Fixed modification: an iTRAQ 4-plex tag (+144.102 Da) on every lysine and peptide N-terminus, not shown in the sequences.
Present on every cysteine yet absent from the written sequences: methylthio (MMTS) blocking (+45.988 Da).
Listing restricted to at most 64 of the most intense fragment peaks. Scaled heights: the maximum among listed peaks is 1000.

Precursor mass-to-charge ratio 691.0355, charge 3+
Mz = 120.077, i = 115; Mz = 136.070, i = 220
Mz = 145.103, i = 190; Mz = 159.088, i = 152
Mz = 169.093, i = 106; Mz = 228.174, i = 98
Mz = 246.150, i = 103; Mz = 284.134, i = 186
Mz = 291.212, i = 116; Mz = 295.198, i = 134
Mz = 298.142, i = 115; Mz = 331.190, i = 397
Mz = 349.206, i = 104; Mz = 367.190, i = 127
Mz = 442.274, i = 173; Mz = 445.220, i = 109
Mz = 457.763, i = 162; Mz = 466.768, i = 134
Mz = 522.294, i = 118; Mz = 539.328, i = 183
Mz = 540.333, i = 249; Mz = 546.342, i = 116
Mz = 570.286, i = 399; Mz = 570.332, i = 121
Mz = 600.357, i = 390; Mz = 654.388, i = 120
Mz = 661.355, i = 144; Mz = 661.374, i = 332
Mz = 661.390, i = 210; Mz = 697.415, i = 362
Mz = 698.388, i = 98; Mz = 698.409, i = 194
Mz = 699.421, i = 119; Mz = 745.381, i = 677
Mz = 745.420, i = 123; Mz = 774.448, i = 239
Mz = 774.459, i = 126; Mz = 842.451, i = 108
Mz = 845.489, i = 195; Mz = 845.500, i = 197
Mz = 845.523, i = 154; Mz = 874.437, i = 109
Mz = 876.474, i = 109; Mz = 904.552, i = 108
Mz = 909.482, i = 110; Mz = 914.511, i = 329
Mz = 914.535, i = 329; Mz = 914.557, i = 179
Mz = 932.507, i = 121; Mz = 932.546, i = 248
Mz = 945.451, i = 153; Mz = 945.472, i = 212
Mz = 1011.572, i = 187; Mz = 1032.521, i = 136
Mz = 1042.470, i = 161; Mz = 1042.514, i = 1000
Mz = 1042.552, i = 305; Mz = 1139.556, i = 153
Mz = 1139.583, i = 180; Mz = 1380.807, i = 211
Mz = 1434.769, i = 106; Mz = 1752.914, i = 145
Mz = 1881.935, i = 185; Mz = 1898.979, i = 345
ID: EKDLASPPAEPWWTR
Chance of being right: 99%
Theoretical neutral mass: 2070.0778 Da
Precursor mass error: +3.3 ppm
Measured neutral mass: 2070.085 Da
Peak labels:
745.381 y5
874.437 y6
945.451 y7
1042.514 y8
1139.556 y9
570.286 y9^2
546.342 b2
661.374 b3
331.190 b3^2
774.459 b4
845.500 b5
932.546 b6
466.768 b6^2
445.220 y3-NH3
914.511 b6-H2O
457.763 b6-H2O^2
1011.572 b7-H2O
298.142 int PAE

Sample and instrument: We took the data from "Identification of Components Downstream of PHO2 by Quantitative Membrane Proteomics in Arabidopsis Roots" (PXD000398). Taxon: Arabidopsis thaliana. Protease: trypsin. The mass spectrometer used for acquisition was TripleTOF 5600.